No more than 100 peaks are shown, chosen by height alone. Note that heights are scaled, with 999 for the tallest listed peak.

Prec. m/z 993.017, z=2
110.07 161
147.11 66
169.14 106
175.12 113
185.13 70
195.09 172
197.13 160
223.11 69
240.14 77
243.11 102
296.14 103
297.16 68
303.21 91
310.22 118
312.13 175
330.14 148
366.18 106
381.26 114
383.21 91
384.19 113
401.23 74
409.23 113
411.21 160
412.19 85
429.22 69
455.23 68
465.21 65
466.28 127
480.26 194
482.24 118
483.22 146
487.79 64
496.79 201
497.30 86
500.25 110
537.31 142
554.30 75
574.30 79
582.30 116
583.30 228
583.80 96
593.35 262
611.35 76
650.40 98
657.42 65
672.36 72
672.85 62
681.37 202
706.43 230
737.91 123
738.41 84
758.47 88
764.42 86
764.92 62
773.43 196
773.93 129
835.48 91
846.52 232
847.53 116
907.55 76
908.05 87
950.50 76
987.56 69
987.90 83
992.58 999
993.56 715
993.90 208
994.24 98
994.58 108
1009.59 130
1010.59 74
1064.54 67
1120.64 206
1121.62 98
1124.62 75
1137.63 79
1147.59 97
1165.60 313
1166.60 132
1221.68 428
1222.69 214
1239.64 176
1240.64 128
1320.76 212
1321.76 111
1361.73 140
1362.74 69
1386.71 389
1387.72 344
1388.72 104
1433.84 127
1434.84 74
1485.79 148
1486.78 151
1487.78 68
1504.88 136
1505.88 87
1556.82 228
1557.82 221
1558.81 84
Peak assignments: 147.11 (y1 +K), 303.21 (y3 +GV), 537.31 (y5 +AY), 650.40 (y6 +L), 846.52 (y8 +PV), 1009.59 (y9 +Y), 1124.62 (y10 +D), 1239.64 (y11 +D), 1386.71 (y12 +F), 1485.79 (y13 +V), 1556.82 (y14 +A), 243.11 (b3 +AGN), 330.14 (b4 +S), 500.25 (b6 +VA), 554.30 (y10-NH3²⁺), 312.13 (b4-H2O), 411.21 (b5-H2O), 412.19 (b5-NH3), 482.24 (b6-H2O), 483.22 (b6-NH3), 582.30 (b7-NH3), 310.22 (int PVL), 381.26 (int PVLA), 847.53 (y8 M+1), 1010.59 (y9 M+1), 1240.64 (y11 M+1), 1387.72 (y12 M+1), 1388.72 (y12 M+2), 1557.82 (y14 M+1), 1558.81 (y14 M+2)
Candidate sequences:
* AGNSVAVFDDYPVLAYGVK, 99%
Modifications: none
Intensity explained: 30%
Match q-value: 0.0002
Protein: Glutamine ABC transporter substrate-binding protein GlnH (BTBSAS_90038, A0A1D2L6T5)
Position in protein: 416-434
Species: Brochothrix thermosphacta
Order not fixed by the main ion series: A1-N3, P12-V13, A15-Y16, G17-V18

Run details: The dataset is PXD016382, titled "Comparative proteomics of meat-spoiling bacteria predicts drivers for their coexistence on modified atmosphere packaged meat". Enzyme: trypsin. Spectra from Q Exactive HF-X, fragmentation method HCD.